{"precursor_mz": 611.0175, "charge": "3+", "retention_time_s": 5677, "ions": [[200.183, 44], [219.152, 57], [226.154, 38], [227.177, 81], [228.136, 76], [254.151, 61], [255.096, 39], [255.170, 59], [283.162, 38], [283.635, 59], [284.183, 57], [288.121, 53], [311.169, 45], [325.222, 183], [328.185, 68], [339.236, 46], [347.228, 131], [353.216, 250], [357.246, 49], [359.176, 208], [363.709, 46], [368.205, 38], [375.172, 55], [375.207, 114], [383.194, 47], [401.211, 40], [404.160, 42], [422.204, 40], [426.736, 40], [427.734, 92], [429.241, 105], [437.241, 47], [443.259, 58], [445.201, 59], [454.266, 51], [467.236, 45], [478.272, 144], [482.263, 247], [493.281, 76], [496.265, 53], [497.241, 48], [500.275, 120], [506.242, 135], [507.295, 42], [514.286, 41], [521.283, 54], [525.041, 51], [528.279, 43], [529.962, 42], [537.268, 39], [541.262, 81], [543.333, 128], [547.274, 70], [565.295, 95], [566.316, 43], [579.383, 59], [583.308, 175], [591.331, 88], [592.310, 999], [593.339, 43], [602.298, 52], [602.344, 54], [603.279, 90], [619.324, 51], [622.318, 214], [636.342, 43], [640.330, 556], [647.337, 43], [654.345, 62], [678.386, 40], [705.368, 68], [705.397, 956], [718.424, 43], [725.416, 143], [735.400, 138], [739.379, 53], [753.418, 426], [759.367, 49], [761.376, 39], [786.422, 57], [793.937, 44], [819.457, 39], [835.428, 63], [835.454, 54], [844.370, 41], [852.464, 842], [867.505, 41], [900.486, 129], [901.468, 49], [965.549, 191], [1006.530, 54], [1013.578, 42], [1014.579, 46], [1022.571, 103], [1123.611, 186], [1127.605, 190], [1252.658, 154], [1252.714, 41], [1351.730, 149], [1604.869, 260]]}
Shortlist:
1. LIPGVVETGLFINMISK (firm)
Modifications: none
Calculated mass: 1830.0325 Da
Matched intensity: 49%
Fragment matches:
227.177 b2
254.151 int(PGV)
288.121 int(ETG)
328.185 int(VVE)
347.228 y3
353.216 int(PGVV)
359.176 int(INM)
426.736 y7²⁺
478.272 y4
482.263 int(PGVVE)
506.242 int(FINM)
579.383 b6
583.308 int(PGVVET)
592.310 y5
705.397 y6
793.937 y15-H2O²⁺
852.464 y7
965.549 y8
1022.571 y9
1123.611 y10
1252.658 y11
1351.730 y12
1604.869 y15

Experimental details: Derived from Adineta vaga. Experimental condition: material: whole animal soluble protein extract. The digesting enzyme was trypsin. Data acquired on timsTOF Pro.